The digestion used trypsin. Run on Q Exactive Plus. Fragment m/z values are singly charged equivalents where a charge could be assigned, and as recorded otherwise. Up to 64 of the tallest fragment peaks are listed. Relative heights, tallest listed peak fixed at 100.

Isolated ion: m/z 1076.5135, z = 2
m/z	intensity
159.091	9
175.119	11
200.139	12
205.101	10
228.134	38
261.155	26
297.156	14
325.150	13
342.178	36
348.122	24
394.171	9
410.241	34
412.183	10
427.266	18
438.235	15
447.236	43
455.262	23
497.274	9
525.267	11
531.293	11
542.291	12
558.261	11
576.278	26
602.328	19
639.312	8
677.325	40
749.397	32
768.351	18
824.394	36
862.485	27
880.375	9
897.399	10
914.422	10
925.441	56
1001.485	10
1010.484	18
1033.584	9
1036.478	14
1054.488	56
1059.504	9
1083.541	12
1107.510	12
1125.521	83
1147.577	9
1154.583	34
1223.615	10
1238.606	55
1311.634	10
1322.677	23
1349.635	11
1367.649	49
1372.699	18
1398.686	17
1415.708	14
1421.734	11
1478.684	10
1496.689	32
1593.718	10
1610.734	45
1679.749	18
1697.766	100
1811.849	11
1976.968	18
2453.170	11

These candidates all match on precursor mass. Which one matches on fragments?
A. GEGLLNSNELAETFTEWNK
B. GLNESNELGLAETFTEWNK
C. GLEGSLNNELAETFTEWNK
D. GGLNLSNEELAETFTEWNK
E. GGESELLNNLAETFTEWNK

Result: D, GGLNLSNEELAETFTEWNK. How many b and y ions match? 11 for A, 10 for B, 11 for C, 18 for D and 10 for E.

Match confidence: 0.99
Marked peaks:
159.091 → imm(W)
200.139 → a3
228.134 → b3
261.155 → y2
325.150 → b4-17
342.178 → b4
427.266 → a5
438.235 → b5-17
447.236 → y3
455.262 → b5
525.267 → b6-17
542.291 → b6
558.261 → y4-18
576.278 → y4
639.312 → b7-17
677.325 → y5
768.351 → b8-17
824.394 → y6
897.399 → b9-17
914.422 → b9
925.441 → y7
1010.484 → b10-17
1036.478 → y8-18
1054.488 → y8
1107.510 → y9-18
1125.521 → y9
1238.606 → y10
1349.635 → y11-18
1367.649 → y11
1478.684 → y12-18
1496.689 → y12
1593.718 → y13-17
1610.734 → y13
1679.749 → y14-18
1697.766 → y14